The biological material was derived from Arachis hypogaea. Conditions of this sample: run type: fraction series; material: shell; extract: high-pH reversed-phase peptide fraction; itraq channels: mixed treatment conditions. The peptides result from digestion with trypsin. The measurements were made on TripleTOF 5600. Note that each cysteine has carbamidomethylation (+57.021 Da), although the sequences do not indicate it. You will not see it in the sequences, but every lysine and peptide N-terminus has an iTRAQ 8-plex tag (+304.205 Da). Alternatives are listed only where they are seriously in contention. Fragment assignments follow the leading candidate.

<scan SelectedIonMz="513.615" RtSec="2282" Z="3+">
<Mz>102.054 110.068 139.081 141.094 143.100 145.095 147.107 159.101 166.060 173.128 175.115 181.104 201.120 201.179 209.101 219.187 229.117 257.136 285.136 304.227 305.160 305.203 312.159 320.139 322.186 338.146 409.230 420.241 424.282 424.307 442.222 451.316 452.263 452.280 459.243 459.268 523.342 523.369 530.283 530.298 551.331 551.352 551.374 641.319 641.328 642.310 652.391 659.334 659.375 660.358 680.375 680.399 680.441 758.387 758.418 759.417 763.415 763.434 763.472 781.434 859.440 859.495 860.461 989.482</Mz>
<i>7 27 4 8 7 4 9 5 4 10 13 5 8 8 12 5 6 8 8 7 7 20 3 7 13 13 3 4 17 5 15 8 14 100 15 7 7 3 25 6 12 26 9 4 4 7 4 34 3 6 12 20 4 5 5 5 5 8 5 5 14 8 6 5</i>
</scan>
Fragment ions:
y2 322.186
y3 459.243
y4 530.283
y5 659.334
y6 758.387
y7 859.440
b1 452.280
b2 551.352
b3 680.399
b4 781.434
y2-NH3 305.160
y3-NH3 442.222
y4-NH3²⁺ 257.136
y5-H2O 641.319
y5-NH3 642.310
b4-H2O 763.434
a1 424.282
a3 652.391
AH internal 209.101
VE internal 229.117
HF internal 285.136
EAH internal 338.146
immonium E 102.054
Sequence: FVETVEAHFR (prob. 0.99)
Formula: C64[13C]7H107N18[15N]O19
Share of listed intensity explained: 55%
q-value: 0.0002
Species: Arachis hypogaea
Measured neutral mass: 1537.823 Da